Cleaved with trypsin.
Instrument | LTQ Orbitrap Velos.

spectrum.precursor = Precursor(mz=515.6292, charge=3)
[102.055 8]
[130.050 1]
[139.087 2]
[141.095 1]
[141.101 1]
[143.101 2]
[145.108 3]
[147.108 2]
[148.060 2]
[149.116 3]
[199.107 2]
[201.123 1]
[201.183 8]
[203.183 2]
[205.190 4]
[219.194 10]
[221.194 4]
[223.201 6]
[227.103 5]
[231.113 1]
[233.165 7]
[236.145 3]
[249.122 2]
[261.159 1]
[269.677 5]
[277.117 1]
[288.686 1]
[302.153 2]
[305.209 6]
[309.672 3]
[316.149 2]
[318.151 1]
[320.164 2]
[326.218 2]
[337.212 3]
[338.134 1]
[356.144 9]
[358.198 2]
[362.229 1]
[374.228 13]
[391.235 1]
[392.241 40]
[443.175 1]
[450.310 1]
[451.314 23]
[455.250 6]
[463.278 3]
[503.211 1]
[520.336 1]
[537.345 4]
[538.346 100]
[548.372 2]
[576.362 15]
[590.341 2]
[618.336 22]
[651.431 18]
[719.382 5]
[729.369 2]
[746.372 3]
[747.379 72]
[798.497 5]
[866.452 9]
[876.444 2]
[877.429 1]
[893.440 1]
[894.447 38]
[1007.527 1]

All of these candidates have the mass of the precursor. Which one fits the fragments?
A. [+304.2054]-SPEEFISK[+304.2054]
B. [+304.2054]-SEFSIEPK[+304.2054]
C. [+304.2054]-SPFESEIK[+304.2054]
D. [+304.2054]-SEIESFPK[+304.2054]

Answer: A

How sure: confident
Explained peaks:
451.31	y1
538.35	y2
269.68	y2^2
651.43	y3
326.22	y3^2
798.50	y4
392.24	b1
618.34	b3
747.38	b4
894.45	b5
1007.53	b6
520.34	y2-H2O
391.24	y4-NH3^2
729.37	b4-H2O
590.34	a3
719.38	a4
866.45	a5
199.11	internal PE-CO
201.12	internal IS
227.10	internal PE
233.17	internal FI-CO
249.12	internal EF-CO
261.16	internal FI
277.12	internal EF
338.13	internal PEE-H2O
356.14	internal PEE
503.21	internal PEEF
102.06	immonium E
305.21	whole tag